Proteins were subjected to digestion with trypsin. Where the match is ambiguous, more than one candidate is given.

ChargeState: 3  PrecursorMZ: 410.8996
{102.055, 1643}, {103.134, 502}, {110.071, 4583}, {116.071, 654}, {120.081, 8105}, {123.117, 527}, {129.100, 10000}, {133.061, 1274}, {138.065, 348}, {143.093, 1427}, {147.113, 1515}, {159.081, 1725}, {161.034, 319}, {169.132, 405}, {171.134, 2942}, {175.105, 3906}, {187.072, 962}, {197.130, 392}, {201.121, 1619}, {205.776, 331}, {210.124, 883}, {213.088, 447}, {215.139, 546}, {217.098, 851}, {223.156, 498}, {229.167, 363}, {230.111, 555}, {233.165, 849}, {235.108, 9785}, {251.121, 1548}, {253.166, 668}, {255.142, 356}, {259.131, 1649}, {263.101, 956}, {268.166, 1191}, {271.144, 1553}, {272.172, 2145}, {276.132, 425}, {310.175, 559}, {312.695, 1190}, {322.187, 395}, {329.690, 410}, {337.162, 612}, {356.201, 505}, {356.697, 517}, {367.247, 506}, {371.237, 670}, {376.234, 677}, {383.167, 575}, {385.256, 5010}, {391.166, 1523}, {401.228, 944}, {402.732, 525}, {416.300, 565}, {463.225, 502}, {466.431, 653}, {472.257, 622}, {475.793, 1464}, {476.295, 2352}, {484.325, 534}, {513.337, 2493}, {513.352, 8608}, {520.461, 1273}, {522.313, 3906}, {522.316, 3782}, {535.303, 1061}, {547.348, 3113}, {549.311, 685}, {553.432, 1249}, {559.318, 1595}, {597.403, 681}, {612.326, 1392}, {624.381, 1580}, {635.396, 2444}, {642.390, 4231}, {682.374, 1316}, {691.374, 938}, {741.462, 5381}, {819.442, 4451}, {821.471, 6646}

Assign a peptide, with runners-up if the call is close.
DFQVVEPIRK, probability 99%

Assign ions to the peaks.
102.055 (immonium E), 120.081 (immonium F), 147.113 (y1), 235.108 (a2), 263.101 (b2), 312.695 (y5-H2O^2+), 367.247 (int(PIR)), 371.237 (y6^2+), 391.166 (b3), 416.300 (y3), 475.793 (y8-H2O^2+), 513.352 (y4), 624.381 (y5-H2O), 642.390 (y5), 741.462 (y6)

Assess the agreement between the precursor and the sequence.
The expected m/z is 410.8996, making the error +0.1 ppm.

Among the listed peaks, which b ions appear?
b2 and b3.

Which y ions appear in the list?
y1, y3, y4, y5 and y6.